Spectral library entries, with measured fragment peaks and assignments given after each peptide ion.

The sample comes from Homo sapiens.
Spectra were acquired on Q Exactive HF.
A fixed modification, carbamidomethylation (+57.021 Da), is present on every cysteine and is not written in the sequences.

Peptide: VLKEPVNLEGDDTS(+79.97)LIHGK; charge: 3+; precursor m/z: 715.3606
	m/z 102.056 (20) = imm(E)
	m/z 110.072 (29) = imm(H)
	m/z 120.081 (12)
	m/z 129.103 (100) = y1-H2O
	m/z 130.066 (7)
	m/z 130.087 (6) = y1-NH3
	m/z 136.076 (15)
	m/z 147.113 (8) = y1
	m/z 157.134 (8)
	m/z 169.134 (13) = int(PV-CO)
	m/z 175.119 (11)
	m/z 185.165 (47) = a2
	m/z 195.087 (7) = int(HG)
	m/z 197.129 (13) = int(PV)
	m/z 200.140 (13) = int(NL-CO)
	m/z 204.134 (24) = y2
	m/z 213.160 (14) = b2
	m/z 214.119 (6) = int(VN)
	m/z 228.134 (10) = int(NL)
	m/z 240.134 (13)
	m/z 242.187 (6) = int(LK)
	m/z 243.134 (8) = int(LE)
	m/z 303.673 (14)
	m/z 311.172 (20) = int(PVN)
	m/z 314.099 (10)
	m/z 323.183 (13) = y3-H2O
	m/z 341.193 (57) = y3
	m/z 347.206 (7)
	m/z 382.222 (7) = b7-NH3(2+)
	m/z 390.736 (10) = b7(2+)
	m/z 417.728 (7)
	m/z 424.255 (11) = int(PVNL)
	m/z 452.287 (10) = b4-H2O
	m/z 454.277 (19) = y4
	m/z 470.297 (29) = b4
	m/z 535.290 (9)
	m/z 553.298 (7) = int(PVNLE)
	m/z 559.266 (6)
	m/z 567.360 (10)
	m/z 568.310 (9)
	m/z 636.382 (12) = y6-H3PO4
	m/z 647.384 (6)
	m/z 664.367 (8)
	m/z 666.419 (14) = b6
	m/z 681.393 (14)
	m/z 702.381 (6)
	m/z 734.358 (7) = y6
	m/z 737.432 (9) = y7-H3PO4
	m/z 780.396 (7)
	m/z 780.464 (24) = b7
	m/z 788.901 (6) = y15-H3PO4(2+)
	m/z 834.445 (7)
	m/z 852.454 (7) = y8-H3PO4
	m/z 866.462 (6)
	m/z 893.546 (7) = b8
	m/z 908.465 (7)
	m/z 917.466 (6) = y17-H3PO4(2+)
	m/z 980.477 (10)
	m/z 1006.495 (17)
	m/z 1024.505 (34) = y10-H3PO4
	m/z 1109.521 (9)
	m/z 1122.484 (20) = y10
	m/z 1135.538 (14)
	m/z 1153.551 (17) = y11-H3PO4
How sure: good